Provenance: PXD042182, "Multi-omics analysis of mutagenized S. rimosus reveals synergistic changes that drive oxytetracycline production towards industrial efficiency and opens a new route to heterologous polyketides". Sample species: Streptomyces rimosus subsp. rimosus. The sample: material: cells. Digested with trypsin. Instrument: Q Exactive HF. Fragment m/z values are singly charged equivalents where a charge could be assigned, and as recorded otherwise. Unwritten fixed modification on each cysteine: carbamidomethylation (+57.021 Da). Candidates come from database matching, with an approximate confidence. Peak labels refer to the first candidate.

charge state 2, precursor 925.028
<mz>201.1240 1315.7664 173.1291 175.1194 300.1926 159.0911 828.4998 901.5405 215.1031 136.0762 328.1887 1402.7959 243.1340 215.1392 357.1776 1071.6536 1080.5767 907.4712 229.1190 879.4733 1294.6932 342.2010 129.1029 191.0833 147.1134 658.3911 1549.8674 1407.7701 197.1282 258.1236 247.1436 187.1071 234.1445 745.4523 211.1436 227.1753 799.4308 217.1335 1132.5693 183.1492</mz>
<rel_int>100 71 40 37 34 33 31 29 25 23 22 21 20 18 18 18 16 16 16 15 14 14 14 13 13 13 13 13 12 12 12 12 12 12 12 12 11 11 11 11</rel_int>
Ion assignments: 147.1134 is y1, 234.1445 is y2, 745.4523 is y7, 901.5405 is y9, 1071.6536 is y11, 1315.7664 is y13, 658.3911 is y13^2, 1402.7959 is y14, 1549.8674 is y15, 201.1240 is b2, 300.1926 is b3, 129.1029 is y1-H2O, 173.1291 is a2, 187.1071 is int VS, 229.1190 is int LD, 247.1436 is int VF, 328.1887 is int VLD, 342.2010 is int LDL
Best match: TVVFSPFGLGVLDLAVSK, probability 0.99
PTMs: none | Elemental formula: C88H141N19O24 | Theoretical neutral mass: 1848.0397 Da | Bonds covered: 9 of 17 | From protein: Alanine dehydrogenase (SRIMR7_40020, A0ABY3ZE18) | Measured neutral mass: 1848.041 Da | Order not fixed by the main ion series: T1-V2, P6-F7, G8-L9, G10-V11, L12-V16